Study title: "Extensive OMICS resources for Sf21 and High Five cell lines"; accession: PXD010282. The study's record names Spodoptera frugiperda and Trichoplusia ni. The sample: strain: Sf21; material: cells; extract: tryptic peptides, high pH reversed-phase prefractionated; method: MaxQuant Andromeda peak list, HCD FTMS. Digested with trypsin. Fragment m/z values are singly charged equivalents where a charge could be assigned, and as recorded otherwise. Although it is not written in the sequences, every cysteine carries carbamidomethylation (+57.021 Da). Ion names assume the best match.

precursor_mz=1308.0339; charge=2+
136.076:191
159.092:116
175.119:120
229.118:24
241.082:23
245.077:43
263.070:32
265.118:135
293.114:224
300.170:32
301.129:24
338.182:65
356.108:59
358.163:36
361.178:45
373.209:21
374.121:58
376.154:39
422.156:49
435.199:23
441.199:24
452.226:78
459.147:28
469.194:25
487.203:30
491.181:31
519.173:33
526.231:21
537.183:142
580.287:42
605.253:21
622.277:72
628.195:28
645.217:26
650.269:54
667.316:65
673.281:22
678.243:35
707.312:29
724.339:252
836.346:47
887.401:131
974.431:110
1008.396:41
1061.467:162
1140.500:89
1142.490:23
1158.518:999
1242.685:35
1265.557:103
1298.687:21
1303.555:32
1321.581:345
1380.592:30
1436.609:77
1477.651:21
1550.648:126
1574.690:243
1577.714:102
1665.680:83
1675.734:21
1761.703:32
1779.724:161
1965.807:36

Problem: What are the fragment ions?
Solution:
1158.518,y10
1321.581,y11
724.339,y6
293.114,b2
136.076,immonium Y
1061.467,y9
1779.724,y15
537.183,b4
265.118,a2
887.401,y7
1550.648,y13
175.119,y1
159.092,immonium W
974.431,y8
1140.500,y10-18
1665.680,y14
452.226,y3
1436.609,y12
622.277,a5
667.316,y5
338.182,y2
356.108,int EED-18
374.121,int EED
650.269,b5
422.156,b3
836.346,b6
245.077,int ED
580.287,y4
358.163,int EDL
1965.807,y16
519.173,b4-18
1761.703,y15-18
300.170,int LW
487.203,int EEDL
707.312,y6-17
459.147,int NDND
229.118,int DL
301.129,int WN
435.199,y3-17

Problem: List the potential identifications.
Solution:
- YEEDLWNDNDYPSSYGSQNYR 99%